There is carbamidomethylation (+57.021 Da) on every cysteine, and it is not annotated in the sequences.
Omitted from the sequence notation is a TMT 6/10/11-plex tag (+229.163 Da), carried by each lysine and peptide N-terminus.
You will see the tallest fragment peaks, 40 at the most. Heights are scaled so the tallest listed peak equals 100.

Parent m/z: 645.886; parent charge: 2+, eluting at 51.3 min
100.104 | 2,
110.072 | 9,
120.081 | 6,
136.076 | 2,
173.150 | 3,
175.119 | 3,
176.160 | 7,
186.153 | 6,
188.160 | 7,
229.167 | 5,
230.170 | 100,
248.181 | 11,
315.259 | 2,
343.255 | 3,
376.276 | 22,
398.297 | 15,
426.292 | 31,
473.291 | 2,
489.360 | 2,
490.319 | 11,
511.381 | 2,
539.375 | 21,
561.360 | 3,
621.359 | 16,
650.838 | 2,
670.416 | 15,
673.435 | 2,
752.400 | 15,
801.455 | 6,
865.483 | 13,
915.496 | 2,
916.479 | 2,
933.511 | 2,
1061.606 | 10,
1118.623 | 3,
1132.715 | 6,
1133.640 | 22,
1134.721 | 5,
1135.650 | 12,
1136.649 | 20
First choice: PVLMMNK
Estimated confidence: 0.99
Share of listed intensity explained: 63% | From protein: Elongation factor 2 (Eef2, P58252) | Position in protein: 153-159 | Species: Mus musculus | Neutral mass: 1289.757 Da | Stretches of unproven order: P1-V2
Ions assigned: 230.170 (tag ion), 376.276 (y1), 398.297 (a2), 426.292 (b2), 473.291 (y2-17), 490.319 (y2), 511.381 (a3), 539.375 (b3), 621.359 (y3), 670.416 (b4), 752.400 (y4), 801.455 (b5), 865.483 (y5), 915.496 (b6)

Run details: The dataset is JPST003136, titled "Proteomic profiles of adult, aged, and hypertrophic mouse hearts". The material is from Mus musculus. Sample conditions: strain: C57BL/6J; material: heart left ventricle. The peptides result from digestion with trypsin. Acquisition details: instrument Q Exactive, fragmentation HCD.